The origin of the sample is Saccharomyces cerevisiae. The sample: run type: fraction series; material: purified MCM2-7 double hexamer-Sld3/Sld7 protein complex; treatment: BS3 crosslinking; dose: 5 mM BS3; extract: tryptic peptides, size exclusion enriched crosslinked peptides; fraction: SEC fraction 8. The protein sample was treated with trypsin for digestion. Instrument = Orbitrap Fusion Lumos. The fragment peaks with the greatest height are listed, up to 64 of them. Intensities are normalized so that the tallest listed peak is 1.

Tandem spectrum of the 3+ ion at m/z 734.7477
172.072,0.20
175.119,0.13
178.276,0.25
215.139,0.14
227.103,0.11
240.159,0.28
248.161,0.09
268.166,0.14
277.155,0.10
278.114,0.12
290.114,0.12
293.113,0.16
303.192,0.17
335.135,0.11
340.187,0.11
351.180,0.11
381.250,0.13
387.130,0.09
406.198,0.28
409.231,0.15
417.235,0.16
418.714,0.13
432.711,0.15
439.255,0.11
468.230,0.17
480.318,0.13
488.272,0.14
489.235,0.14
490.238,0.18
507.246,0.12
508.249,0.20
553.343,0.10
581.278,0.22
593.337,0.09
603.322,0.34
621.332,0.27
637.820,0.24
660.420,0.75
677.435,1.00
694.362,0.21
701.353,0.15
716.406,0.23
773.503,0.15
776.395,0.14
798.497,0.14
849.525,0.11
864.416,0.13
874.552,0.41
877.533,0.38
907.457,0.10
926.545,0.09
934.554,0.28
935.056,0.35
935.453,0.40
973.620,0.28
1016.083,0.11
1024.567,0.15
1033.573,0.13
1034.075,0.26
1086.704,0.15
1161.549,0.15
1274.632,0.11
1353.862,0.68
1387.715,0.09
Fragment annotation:
660.420 y5
773.503 y6
874.552 y7
973.620 y8
1086.704 y9
1353.862 y11
677.435 y11^2
798.497 y13^2
877.533 y15^2
934.554 y16^2
1016.083 y17^2
172.072 b2
335.135 b3
340.187 int. EIP
381.250 int. IPK[+42.0106]
480.318 int. PK[+42.0106]LV
935.056 y16^2 13C
Ranking: {"GNYNGTEIPK[+42.0106]LVTIPFLRK": "90%"}
Chemical formula: C102H164N26O28 | Theoretical neutral mass: 2201.2208 Da | Precursor error: +0.2 ppm | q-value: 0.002 | Protein: DNA replication licensing factor MCM3 (MCM3, P24279)